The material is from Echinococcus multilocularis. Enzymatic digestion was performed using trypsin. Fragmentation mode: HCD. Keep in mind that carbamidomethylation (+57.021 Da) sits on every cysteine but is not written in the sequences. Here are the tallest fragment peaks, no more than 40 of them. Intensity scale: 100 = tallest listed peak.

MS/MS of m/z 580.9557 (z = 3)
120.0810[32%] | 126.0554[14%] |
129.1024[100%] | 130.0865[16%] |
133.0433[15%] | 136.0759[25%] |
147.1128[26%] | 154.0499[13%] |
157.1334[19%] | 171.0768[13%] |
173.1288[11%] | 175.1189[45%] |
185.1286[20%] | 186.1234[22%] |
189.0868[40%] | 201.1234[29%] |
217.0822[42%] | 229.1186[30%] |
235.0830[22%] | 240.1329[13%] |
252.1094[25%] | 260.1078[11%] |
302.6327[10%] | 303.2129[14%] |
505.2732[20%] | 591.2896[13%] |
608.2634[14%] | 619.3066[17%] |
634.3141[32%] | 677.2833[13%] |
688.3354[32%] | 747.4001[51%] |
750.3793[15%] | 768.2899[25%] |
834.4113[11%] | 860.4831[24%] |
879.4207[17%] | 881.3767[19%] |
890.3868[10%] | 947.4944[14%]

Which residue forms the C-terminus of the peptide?
K, that is, lysine.

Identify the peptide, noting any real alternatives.
NHPMQCLILESDRK 99%

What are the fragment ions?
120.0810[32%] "?" | 126.0554[14%] "?" |
129.1024[100%] "y1-H2O" | 130.0865[16%] "y1-NH3" |
133.0433[15%] "Imm-C(cam)" | 136.0759[25%] "?" |
147.1128[26%] "y1" | 154.0499[13%] "?" |
157.1334[19%] "?" | 171.0768[13%] "?" |
173.1288[11%] "?" | 175.1189[45%] "?" |
185.1286[20%] "?" | 186.1234[22%] "?" |
189.0868[40%] "?" | 201.1234[29%] "?" |
217.0822[42%] "?" | 229.1186[30%] "?" |
235.0830[22%] "b2-NH3" | 240.1329[13%] "?" |
252.1094[25%] "b2" | 260.1078[11%] "?" |
302.6327[10%] "?" | 303.2129[14%] "y2" |
505.2732[20%] "y4" | 591.2896[13%] "?" |
608.2634[14%] "b5" | 619.3066[17%] "?" |
634.3141[32%] "y5" | 677.2833[13%] "?" |
688.3354[32%] "y11-NH3^2" | 747.4001[51%] "y6" |
750.3793[15%] "?" | 768.2899[25%] "b6" |
834.4113[11%] "?" | 860.4831[24%] "y7" |
879.4207[17%] "?" | 881.3767[19%] "b7" |
890.3868[10%] "?" | 947.4944[14%] "?"

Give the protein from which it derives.
RING-type E3 ubiquitin transferase (EmuJ_000728800, A0A068YBZ9), residues 49 to 62.